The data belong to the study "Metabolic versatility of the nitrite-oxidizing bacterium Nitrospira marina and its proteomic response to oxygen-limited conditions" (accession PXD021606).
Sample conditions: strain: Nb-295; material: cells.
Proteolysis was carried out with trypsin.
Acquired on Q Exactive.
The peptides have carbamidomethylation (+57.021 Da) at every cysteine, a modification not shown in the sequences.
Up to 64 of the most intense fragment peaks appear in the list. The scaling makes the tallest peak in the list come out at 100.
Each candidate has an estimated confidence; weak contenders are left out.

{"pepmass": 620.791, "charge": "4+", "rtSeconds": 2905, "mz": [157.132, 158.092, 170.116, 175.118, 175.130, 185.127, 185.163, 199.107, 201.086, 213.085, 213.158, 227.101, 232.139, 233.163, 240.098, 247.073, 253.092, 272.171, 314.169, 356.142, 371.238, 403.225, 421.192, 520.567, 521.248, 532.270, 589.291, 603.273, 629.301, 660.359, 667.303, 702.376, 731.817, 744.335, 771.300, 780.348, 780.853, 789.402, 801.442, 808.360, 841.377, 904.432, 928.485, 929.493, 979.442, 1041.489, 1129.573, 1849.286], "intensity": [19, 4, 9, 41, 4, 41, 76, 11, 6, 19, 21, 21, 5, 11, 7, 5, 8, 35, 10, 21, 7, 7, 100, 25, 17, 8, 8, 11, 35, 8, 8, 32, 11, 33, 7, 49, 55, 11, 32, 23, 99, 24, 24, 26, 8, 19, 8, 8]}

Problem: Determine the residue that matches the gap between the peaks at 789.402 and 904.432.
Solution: A gap of 115.030 fits aspartate (D), residue mass 115.027.

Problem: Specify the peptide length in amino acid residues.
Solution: Its length is 20 residues.

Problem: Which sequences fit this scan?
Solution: FKQM(ox)EAGLPEEYHDEKELDR [99%]

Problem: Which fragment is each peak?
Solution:
780.853 y12^2+i
780.348 y12^2
175.118 y1
520.567 y12^3
904.432 y7
808.360 b7
356.142 internal PEE
1041.489 y8
521.248 y8^2
789.402 y6
731.817 y11^2
660.359 y5
667.303 y10^2
532.270 y4
403.225 y3
158.092 y1-NH3

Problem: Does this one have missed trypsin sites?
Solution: Number missed: 2, directly after K2 and K16.

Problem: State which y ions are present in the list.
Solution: y1, y3, y4, y5, y6, y7, y8, y10, y11 and y12.

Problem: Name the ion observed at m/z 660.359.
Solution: m/z 660.359 corresponds to y5, i.e. the last 5 residues (KELDR), charge 1+.